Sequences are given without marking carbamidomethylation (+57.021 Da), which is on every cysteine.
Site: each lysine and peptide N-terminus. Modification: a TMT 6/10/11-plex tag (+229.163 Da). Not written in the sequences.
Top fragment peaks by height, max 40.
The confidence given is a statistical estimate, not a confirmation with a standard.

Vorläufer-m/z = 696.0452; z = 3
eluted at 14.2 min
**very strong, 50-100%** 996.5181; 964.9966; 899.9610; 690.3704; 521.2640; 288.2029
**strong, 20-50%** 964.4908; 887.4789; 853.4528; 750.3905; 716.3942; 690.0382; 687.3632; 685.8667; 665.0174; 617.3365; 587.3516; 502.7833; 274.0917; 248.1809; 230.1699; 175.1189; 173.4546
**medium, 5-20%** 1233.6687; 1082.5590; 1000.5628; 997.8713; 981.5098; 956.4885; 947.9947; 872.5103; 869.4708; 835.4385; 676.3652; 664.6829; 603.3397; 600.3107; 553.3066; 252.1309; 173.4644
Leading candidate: KCGAETQHEGLELR [0.99]
PTMs: only the fixed ones
Calculated mass: 2085.1043 Da
Intensity explained: 52%
Bonds covered: 8 of 13
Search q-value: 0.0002
From protein: Guanine nucleotide-exchange factor SEC12 (PREB, Q9HCU5)
Location: 127-140
Species: Homo sapiens
Ion assignments:
m/z 175.1189: y(1)+
m/z 230.1699: intact tag
m/z 288.2029: y(2)+
m/z 502.7833: b(5)++
m/z 553.3066: b(6)++
m/z 587.3516: y(5)+
m/z 617.3365: b(7)++
m/z 685.8667: b(8)++
m/z 690.0382: precursor-H2O+++
m/z 690.3704: precursor-NH3+++
m/z 716.3942: y(6)+
m/z 750.3905: b(9)++
m/z 835.4385: b(11)++
m/z 853.4528: y(7)+
m/z 899.9610: b(12)++
m/z 947.9947: b(13)-NH3++
m/z 964.4908: y(8)-NH3+
m/z 981.5098: y(8)+
m/z 1082.5590: y(9)+
m/z 1233.6687: b(7)+

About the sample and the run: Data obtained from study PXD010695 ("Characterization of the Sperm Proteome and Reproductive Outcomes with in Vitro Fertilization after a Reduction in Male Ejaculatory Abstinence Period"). The sample is from Homo sapiens. Sample conditions: material: sperm from semen; clinical group: normal. The digesting enzyme was trypsin. MS instrument: Orbitrap Fusion | fragmentation: HCD.